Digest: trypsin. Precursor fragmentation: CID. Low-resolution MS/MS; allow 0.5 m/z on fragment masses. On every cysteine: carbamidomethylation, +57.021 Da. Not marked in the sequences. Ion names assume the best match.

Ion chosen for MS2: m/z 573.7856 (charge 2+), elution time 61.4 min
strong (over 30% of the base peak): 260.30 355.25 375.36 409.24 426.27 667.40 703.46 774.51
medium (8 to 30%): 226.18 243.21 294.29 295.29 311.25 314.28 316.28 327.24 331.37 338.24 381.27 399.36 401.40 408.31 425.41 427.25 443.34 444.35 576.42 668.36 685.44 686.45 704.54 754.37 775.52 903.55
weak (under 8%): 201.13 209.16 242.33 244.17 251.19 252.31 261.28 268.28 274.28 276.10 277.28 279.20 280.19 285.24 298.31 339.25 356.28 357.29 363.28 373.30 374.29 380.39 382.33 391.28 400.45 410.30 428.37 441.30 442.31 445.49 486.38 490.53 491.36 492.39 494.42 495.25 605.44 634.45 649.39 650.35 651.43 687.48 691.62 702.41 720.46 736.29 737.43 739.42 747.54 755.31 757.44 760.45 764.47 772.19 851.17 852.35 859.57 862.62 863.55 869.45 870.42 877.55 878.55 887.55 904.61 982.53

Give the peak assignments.
260.30 is y2, 375.36 is y3, 703.46 is y6, 774.51 is y7, 903.55 is y8, 373.30 is b3, 685.44 is b6, 887.55 is b8, 243.21 is y2-NH3, 686.45 is y6-NH3, 443.34 is y8-H2O^2, 226.18 is b2-H2O, 355.25 is b3-H2O, 426.27 is b4-H2O, 667.40 is b6-H2O, 754.37 is b7-H2O, 869.45 is b8-H2O, 982.53 is b9-H2O, 444.35 is b4 or y4-H2O, 687.48 is y6-NH3 iso1, 704.54 is y6 iso1, 775.52 is y7 iso1, 904.61 is y8 iso1

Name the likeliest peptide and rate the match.
ENEAQLSDLK [98%]

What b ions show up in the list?
b3, b6 and b8.

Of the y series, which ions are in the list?
y2, y3, y6, y7 and y8.